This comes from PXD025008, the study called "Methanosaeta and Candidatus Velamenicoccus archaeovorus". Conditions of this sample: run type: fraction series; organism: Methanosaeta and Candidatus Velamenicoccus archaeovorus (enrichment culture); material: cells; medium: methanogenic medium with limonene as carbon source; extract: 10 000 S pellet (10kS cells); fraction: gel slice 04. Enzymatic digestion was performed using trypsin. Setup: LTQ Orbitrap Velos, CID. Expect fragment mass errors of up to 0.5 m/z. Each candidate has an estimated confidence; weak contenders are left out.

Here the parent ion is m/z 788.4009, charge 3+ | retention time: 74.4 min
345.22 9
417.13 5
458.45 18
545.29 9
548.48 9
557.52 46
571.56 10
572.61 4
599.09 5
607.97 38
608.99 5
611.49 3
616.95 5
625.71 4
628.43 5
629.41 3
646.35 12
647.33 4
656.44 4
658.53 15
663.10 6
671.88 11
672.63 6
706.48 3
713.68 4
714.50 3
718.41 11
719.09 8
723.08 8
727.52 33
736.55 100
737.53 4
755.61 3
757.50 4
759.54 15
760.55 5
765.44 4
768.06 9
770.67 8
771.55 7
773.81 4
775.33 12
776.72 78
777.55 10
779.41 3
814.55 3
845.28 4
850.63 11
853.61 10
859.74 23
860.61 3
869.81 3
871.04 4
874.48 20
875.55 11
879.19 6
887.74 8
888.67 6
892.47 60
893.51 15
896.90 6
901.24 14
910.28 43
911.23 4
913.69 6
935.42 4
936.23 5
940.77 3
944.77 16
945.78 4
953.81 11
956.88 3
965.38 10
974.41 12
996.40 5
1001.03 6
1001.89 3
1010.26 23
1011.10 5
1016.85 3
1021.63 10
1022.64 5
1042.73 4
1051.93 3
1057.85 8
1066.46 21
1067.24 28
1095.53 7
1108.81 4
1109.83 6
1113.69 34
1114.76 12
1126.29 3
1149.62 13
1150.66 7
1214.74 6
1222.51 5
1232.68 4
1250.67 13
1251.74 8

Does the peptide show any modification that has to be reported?
None to report.

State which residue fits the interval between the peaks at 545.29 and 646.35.
The spacing comes out at 101.06. That corresponds to threonine (T), residue mass 101.05.

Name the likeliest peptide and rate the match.
GMDLQTFVEQTPEQTSLILGR (confidence 99%)

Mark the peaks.
345.22 y3, 458.45 y4, 545.29 b5, 548.48 y10-H2O++, 557.52 y10++, 571.56 y5, 572.61 y5 isotope, 607.97 y11++, 646.35 b6, 647.33 b6 isotope, 658.53 y6, 671.88 y12++, 727.52 y13-H2O++, 736.55 y13++, 759.54 y7, 760.55 y7 isotope, 775.33 b7-H2O, 850.63 y15-H2O++, 853.61 b15++, 859.74 y15++, 874.48 b8-H2O, 875.55 b8-H2O isotope, 892.47 b8, 893.51 b8 isotope, 901.24 y16-H2O++, 910.28 y16++, 953.81 b17++, 974.41 y17++, 1010.26 b18++, 1021.63 b9 or y18-H2O++, 1113.69 y10, 1114.76 y10 isotope, 1149.62 b10, 1150.66 b10 isotope, 1214.74 y11, 1232.68 b11-H2O, 1250.67 b11, 1251.74 b11 isotope

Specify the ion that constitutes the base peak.
m/z 736.55 corresponds to y13++, i.e. the last 13 residues (EQTPEQTSLILGR), charge 2+.

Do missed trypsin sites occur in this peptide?
Count: 0.